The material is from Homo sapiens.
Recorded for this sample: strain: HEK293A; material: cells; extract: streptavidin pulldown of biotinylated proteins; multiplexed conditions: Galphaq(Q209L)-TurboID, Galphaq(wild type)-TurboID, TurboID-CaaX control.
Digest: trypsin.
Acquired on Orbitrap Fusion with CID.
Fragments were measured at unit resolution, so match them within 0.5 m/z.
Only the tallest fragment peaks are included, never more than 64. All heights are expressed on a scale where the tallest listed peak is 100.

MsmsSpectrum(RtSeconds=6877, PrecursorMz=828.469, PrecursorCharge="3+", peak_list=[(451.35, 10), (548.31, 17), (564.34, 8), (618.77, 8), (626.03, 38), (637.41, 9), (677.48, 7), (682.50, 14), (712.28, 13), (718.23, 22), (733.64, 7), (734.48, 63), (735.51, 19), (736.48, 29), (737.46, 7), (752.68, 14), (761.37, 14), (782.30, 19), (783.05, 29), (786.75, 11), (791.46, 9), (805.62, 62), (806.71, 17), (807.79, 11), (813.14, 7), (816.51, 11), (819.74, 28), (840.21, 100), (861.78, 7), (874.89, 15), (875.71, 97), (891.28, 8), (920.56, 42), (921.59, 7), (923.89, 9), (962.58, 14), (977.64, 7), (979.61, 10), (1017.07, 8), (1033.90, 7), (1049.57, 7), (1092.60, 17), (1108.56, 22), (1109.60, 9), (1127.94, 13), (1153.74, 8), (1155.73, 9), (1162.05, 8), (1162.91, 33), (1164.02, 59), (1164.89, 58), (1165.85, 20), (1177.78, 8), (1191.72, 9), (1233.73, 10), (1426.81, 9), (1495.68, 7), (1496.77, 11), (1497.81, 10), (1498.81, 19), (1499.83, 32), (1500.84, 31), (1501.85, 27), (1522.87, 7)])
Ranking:
1. (tmtpro)-PATEK(tmtpro)DLAEDAPWK(tmtpro) - secure, 99%
Modifications: a TMTpro tag on the N-terminus, a TMTpro tag on K5 and a TMTpro tag on K14 | Share of listed intensity explained: 44% | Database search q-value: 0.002 | Source protein: Filamin-A (FLNA, P21333) | Location: 29-42 | Species: Homo sapiens | Neutral mass: 2482.385 Da | Cleavage: one end was not made by the enzyme | Order taken from the database: P1-E4, K5-D6
Matched peaks: 451.35 [y1 +K(tmtpro)], 637.41 [y2 +W], 734.48 [y3 +P], 805.62 [y4 +A], 920.56 [y5 +D], 1049.57 [y6 +E], 1233.73 [y8 +LA], 891.28 [y10++ +K(tmtpro)D], 626.03 [b6++], 682.50 [b7++ +L], 718.23 [b8++ +A], 782.30 [b9++ +E], 840.21 [b10++ +D], 875.71 [b11++ +A], 923.89 [b12++ +P], 1017.07 [b13++ +W], 735.51 [y3 iso1], 806.71 [y4 iso1], 921.59 [y5 iso1]